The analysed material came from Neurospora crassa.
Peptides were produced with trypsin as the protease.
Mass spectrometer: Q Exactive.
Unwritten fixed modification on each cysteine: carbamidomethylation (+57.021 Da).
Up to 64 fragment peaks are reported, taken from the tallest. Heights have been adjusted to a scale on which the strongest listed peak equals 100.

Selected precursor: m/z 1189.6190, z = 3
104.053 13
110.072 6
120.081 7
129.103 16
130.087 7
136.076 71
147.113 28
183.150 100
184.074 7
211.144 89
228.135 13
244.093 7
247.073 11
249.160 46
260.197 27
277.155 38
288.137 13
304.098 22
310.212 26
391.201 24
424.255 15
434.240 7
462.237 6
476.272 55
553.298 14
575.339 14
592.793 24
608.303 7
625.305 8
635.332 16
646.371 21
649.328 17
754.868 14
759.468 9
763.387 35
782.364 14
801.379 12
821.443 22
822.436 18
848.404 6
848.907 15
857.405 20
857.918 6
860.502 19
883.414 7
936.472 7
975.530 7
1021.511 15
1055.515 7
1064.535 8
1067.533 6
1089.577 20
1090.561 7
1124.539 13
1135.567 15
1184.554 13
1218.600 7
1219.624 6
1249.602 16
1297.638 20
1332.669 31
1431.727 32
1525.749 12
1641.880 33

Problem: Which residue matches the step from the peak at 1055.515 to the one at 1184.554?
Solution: That is a gap of 129.039, so it matches glutamate (E) (residue mass 129.043).

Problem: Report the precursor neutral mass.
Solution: 3565.835 Da, calculated as (m/z − 1.00728) × 3.

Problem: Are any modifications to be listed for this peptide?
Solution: No, none.

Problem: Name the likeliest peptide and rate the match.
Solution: {"YLNAQNTIHELLDMGVIPIVNENDTLAVSEIK": "confident, 99%"}

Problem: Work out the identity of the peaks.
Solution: 104.053 [imm. M]; 110.072 [imm. H]; 129.103 [y1-H2O]; 130.087 [y1-NH3]; 136.076 [imm. Y]; 147.113 [y1]; 183.150 [int IP-CO]; 211.144 [int IP]; 228.135 [int LN]; 244.093 [int NE]; 247.073 [int DM]; 249.160 [a2]; 260.197 [y2]; 277.155 [b2]; 288.137 [int MGV]; 304.098 [int DMG]; 310.212 [int VIP]; 391.201 [b3]; 424.255 [int PIVN]; 434.240 [a4]; 462.237 [b4]; 476.272 [y4]; 553.298 [int PIVNE]; 575.339 [y5]; 592.793 [b10^2]; 646.371 [y6]; 649.328 [b11^2]; 754.868 [b13-NH3^2]; 759.468 [y7]; 763.387 [b13^2]; 821.443 [y15^2]; 848.404 [b15-H2O^2]; 848.907 [b15-NH3^2]; 857.405 [b15^2]; 860.502 [y8]; 975.530 [y9]; 1055.515 [b9]; 1089.577 [y10]; 1184.554 [b10]; 1218.600 [y11]; 1297.638 [b11]; 1332.669 [y12]; 1431.727 [y13]; 1525.749 [b13]; 1641.880 [y15]

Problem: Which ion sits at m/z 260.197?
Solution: The peak at m/z 260.197 is y2: the last 2 residues (IK), charge 1+.

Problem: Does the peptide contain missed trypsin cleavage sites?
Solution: Missed sites: 0.